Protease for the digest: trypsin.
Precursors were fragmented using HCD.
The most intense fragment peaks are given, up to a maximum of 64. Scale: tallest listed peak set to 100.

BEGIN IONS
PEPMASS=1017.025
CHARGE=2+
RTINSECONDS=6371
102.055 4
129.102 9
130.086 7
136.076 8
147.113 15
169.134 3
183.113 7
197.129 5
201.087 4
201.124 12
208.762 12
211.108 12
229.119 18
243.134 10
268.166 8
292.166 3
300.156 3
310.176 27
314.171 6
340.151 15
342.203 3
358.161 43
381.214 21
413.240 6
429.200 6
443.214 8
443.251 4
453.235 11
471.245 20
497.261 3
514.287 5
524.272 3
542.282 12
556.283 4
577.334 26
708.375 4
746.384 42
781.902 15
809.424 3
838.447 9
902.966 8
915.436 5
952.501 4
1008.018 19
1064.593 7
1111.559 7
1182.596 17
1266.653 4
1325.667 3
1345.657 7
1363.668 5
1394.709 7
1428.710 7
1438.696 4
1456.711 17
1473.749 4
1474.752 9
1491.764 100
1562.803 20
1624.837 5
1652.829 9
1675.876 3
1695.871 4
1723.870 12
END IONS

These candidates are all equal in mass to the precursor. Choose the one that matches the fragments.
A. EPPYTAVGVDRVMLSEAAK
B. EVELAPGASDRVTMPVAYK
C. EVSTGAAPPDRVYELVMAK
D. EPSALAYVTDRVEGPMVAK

Choose B, EVELAPGASDRVTMPVAYK. b and y ions matched in the spectrum: 2 for A, 25 for B, 4 for C and 2 for D.

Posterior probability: 0.99
Peaks accounted for:
y1	147.11
y2	310.18
y3	381.21
y5	577.33
y6	708.38
y7	809.42
y9	1064.59
y11	1266.65
y13	1394.71
y14	1491.76
y14^2	746.38
y15	1562.80
y15^2	781.90
y16	1675.88
y16^2	838.45
y17^2	902.97
y18^2	952.50
b2	229.12
b3	358.16
b4	471.25
b5	542.28
b13	1325.67
b14	1456.71
b16	1652.83
b17	1723.87
y1-H2O	129.10
y1-NH3	130.09
y2-H2O	292.17
y14-H2O	1473.75
b2-H2O	211.11
b3-H2O	340.15
b4-H2O	453.24
b5-H2O	524.27
b14-H2O	1438.70
a1	102.06
a2	201.12
a4	443.25
a5	514.29
a14	1428.71
a16	1624.84
a17	1695.87
precursor-H2O^2	1008.02
int(PV-CO)	169.13
int(PV)	197.13
int(EL)	243.13
int(PVA)	268.17
int(ELA)	314.17
int(VEL)	342.20
int(VELA)	413.24
imm. Y	136.08